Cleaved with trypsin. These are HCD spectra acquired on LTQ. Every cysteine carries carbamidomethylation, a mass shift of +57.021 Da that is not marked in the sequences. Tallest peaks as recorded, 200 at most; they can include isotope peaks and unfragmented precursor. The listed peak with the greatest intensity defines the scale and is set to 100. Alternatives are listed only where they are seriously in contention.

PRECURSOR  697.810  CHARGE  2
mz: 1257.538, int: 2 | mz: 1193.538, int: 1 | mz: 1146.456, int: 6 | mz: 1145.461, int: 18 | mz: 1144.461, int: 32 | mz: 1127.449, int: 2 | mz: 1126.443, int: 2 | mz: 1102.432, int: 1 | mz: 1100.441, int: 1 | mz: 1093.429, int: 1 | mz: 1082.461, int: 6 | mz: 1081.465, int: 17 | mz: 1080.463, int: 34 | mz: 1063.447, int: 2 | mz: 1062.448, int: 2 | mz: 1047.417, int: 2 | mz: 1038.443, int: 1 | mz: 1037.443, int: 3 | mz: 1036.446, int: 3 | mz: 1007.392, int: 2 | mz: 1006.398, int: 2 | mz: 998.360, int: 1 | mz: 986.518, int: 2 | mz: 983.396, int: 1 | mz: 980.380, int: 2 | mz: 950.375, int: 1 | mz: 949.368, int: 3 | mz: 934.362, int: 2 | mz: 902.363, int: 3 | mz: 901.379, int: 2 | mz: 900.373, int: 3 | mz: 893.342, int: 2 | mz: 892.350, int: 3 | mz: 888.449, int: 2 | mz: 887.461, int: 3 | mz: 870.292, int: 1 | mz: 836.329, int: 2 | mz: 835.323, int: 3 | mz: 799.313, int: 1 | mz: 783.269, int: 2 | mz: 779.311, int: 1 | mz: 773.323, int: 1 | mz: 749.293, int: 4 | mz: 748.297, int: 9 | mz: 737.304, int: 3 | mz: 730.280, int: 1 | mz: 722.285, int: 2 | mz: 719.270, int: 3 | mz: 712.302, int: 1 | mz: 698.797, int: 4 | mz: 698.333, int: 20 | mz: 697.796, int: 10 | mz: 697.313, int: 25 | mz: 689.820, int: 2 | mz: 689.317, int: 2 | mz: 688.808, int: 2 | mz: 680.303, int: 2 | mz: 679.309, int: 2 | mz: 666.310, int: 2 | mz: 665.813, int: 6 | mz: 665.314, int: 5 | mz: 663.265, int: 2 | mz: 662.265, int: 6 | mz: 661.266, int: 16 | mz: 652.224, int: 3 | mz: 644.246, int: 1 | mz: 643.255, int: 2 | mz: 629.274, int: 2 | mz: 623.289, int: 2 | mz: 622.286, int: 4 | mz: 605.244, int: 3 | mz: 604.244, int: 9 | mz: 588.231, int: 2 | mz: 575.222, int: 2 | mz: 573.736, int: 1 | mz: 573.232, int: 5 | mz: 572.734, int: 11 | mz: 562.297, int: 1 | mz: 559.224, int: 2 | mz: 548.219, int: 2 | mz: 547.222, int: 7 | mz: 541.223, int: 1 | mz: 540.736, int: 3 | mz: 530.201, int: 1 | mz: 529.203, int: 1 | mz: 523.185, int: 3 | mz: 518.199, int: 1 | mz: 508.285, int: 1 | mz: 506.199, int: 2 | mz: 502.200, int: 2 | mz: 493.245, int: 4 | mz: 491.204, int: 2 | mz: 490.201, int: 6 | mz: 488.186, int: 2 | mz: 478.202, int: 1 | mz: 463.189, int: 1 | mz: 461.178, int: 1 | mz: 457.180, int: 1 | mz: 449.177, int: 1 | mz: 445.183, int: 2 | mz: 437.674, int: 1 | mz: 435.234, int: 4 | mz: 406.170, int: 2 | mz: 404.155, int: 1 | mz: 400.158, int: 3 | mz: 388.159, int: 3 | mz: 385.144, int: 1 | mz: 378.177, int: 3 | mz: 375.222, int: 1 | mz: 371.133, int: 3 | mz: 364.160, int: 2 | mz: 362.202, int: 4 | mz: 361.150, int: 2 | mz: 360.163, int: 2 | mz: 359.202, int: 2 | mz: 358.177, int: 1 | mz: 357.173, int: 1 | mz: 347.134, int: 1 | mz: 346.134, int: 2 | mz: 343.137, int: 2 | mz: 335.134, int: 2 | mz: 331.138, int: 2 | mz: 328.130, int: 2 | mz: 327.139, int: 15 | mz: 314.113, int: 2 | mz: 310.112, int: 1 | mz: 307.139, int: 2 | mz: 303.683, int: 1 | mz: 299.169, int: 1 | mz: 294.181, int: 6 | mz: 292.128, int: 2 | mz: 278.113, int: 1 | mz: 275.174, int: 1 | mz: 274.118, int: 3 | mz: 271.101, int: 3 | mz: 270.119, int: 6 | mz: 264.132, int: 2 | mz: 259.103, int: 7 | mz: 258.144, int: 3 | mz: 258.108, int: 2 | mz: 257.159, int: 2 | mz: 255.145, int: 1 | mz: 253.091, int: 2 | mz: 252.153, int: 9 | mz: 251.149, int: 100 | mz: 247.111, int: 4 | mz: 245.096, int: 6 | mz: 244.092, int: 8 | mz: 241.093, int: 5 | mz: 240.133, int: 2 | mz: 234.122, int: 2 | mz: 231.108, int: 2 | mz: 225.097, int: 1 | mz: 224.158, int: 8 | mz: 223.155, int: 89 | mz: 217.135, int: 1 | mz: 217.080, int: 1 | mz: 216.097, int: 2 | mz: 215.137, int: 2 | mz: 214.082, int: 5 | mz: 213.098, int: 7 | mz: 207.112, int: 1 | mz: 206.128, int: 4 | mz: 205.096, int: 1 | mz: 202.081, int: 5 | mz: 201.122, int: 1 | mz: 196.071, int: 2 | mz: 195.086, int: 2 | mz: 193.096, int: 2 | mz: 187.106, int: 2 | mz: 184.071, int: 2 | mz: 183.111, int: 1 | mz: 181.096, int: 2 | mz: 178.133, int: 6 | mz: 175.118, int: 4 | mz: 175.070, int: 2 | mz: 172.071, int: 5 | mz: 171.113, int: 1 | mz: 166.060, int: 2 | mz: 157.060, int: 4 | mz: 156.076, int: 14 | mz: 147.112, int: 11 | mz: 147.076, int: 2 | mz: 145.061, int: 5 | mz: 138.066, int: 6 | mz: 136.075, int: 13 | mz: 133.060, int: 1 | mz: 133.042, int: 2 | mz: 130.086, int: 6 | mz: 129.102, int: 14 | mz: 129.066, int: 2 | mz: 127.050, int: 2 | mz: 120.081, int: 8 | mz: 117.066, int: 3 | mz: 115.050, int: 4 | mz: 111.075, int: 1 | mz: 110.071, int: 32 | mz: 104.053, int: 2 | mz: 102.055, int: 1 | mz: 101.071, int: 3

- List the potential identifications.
  HLPM[Oxidation]YDEMSQK
Assignment confidence: confident, 99%

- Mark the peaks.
  147.11 y1, 362.20 y3, 493.25 y4, 622.29 y5, 737.30 y6, 900.37 y7, 1047.42 y8, 1144.46 y9, 572.73 y9²⁺, 1257.54 y10, 629.27 y10²⁺, 251.15 b2, 773.32 b6, 902.36 b7, 129.10 y1-H2O, 130.09 y1-NH3, 257.16 y2-H2O, 258.14 y2-NH3, 1080.46 y9-CH4SO, 1126.44 y9-H2O, 540.74 y9-CH4SO²⁺, 1193.54 y10-CH4SO, 1102.43 b9-H2O, 223.16 a2, 216.10 int(SQ), 245.10 int(PM[Oxidation]), 358.18 int(LPM[Oxidation]), 523.19 int(PM[Oxidation]YD), 652.22 int(PM[Oxidation]YDE), 783.27 int(PM[Oxidation]YDEM), 101.07 Imm-Q, 102.06 Imm-E, 104.05 Imm-M, 110.07 Imm-H, 136.08 Imm-Y, 111.08 Imm-H isotope, 224.16 a2 isotope, 252.15 b2 isotope, 573.23 y9²⁺ isotope, 573.74 y9²⁺ 2nd isotope, 623.29 y5 isotope, 901.38 y7 isotope, 1081.47 y9-CH4SO isotope, 1082.46 y9-CH4SO 2nd isotope, 1127.45 y9-H2O isotope, 1145.46 y9 isotope, 1146.46 y9 2nd isotope

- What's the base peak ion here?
  The signal at m/z 251.149 is annotated b2: the first 2 residues (HL), charge 1+.

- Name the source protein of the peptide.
  Adenosine kinase 1 (ADK1, Q9SF85), residues 46 to 56 (shared; other genes: 1).

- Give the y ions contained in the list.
  y1, y3, y4, y5, y6, y7, y8, y9 and y10.